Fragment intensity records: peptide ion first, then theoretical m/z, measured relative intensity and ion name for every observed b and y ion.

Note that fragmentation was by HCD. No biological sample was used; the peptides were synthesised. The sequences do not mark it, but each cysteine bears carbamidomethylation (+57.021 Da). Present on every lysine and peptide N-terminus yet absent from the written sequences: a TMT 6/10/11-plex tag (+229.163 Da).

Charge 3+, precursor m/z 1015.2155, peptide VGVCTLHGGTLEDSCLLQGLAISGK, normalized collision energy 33
	376.2757=20 (y1)
	433.2972=20 (y2)
	520.3292=100 (y3)
	633.4133=60 (y4)
	704.4504=80 (y5)
	727.3871=20 (b12++)
	784.9006=40 (b13++)
	817.5345=20 (y6)
	828.4167=20 (b14++)
	859.4909=20 (b6)
	874.5559=80 (y7)
	908.4320=40 (b15++)
	964.9740=60 (b16++)
	1002.6145=40 (y8)
	1021.5161=40 (b17++)
	1085.5453=40 (b18++)
	1114.0560=20 (b19++)

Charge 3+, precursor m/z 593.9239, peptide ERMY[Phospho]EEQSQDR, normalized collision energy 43
	175.1190=100 (y1)
	258.1606=29 (b2++)
	290.1459=13 (y2)
	323.6808=7 (b3++)
	359.2128=11 (b1)
	418.2045=9 (y3)
	445.1957=8 (b4++)
	505.2365=37 (y4)
	509.7169=22 (b5++)
	515.3139=4 (b2)
	574.2383=33 (b6++)
	633.2951=24 (y5)
	638.2676=25 (b7++)
	681.7836=7 (b8++)
	711.2794=3 (y10++)
	745.8129=4 (b9++)
	762.3376=18 (y6)
	803.3263=10 (b10++)
	891.3802=9 (y7)
	1018.4266=3 (b5)
	1147.4692=4 (b6)

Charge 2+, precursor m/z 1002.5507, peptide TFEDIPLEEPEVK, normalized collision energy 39
	331.2179=19 (b1)
	376.2757=34 (y1)
	475.3441=20 (y2)
	478.2863=8 (b2)
	604.3867=2 (y3)
	607.3289=11 (b3)
	701.4395=45 (y4)
	722.3558=100 (b4)
	830.4821=6 (y5)
	835.4399=21 (b5)
	932.4927=2 (b6)
	959.5247=3 (y6)
	1045.5768=2 (b7)
	1072.6088=1 (y7)
	1169.6615=12 (y8)
	1174.6193=3 (b8)
	1282.7456=2 (y9)
	1303.6619=2 (b9)

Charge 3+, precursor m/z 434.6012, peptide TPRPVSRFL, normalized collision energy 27
	132.1019=1 (y1)
	292.6895=12 (b3++)
	331.2179=3 (b1)
	359.7159=2 (y6++)
	434.2661=23 (b6++)
	435.2714=100 (y3)
	486.2929=2 (y8++)
	522.3035=3 (y4)
	718.4246=8 (y6)

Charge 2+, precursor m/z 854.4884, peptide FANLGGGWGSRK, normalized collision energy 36
	376.2757=36 (y1)
	377.2386=37 (b1)
	448.2757=26 (b2)
	517.2906=3 (y8++)
	532.3768=3 (y2)
	562.3187=40 (b3)
	573.8327=3 (y9++)
	619.4089=1 (y3)
	630.8541=1 (y10++)
	666.3727=5 (y11++)
	666.8541=10 (b11++)
	675.4027=19 (b4)
	732.4242=9 (b5)
	789.4457=7 (b6)
	846.4671=100 (b7)
	919.5311=5 (y6)
	976.5526=9 (y7)
	1032.5464=6 (b8)
	1033.5741=39 (y8)
	1089.5679=5 (b9)
	1146.6581=15 (y9)
	1176.6000=6 (b10)
	1260.7010=22 (y10)
	1331.7382=32 (y11)

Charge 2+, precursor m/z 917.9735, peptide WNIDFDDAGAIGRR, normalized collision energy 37
	175.1190=100 (y1)
	331.2201=15 (y2)
	416.2495=33 (b1)
	530.2924=38 (b2)
	572.3627=8 (y5)
	643.3765=20 (b3)
	700.4213=34 (y7)
	758.4034=67 (b4)
	815.4482=21 (y8)
	830.9177=15 (b13++)
	905.4719=6 (b5)
	1020.4988=25 (b6)
	1077.5436=9 (y10)
	1135.5258=20 (b7)
	1334.6215=7 (b10)

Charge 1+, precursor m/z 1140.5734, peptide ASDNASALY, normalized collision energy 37
	301.2073=29 (b1)
	388.2393=14 (b2)
	503.2663=100 (b3)
	617.3092=70 (b4)
	688.3463=47 (b5)
	775.3784=65 (b6)
	846.4155=30 (b7)
	959.4995=8 (b8)

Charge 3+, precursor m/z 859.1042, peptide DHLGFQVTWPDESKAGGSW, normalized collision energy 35
	205.0972=7 (y1)
	241.6317=1 (b2++)
	292.1292=4 (y2)
	298.1737=5 (b3++)
	326.6844=22 (b4++)
	345.1971=9 (b1)
	400.2186=18 (b5++)
	464.2479=100 (b6++)
	477.2092=1 (y5)
	482.2561=23 (b2)
	513.7822=25 (b7++)
	564.3060=7 (b8++)
	595.3401=17 (b3)
	631.8144=16 (y10++)
	652.3616=16 (b4)
	657.3456=2 (b9++)
	724.8540=4 (y11++)
	799.4300=24 (b5)
	834.4671=5 (y6)
	921.4991=9 (y7)
	927.4886=17 (b6)
	1026.5570=9 (b7)
	1050.5417=9 (y8)
	1127.6046=5 (b8)
	1165.5687=8 (y9)
	1262.6215=51 (y10)
	1313.6840=1 (b9)
	1448.7008=4 (y11)
	1549.7484=2 (y12)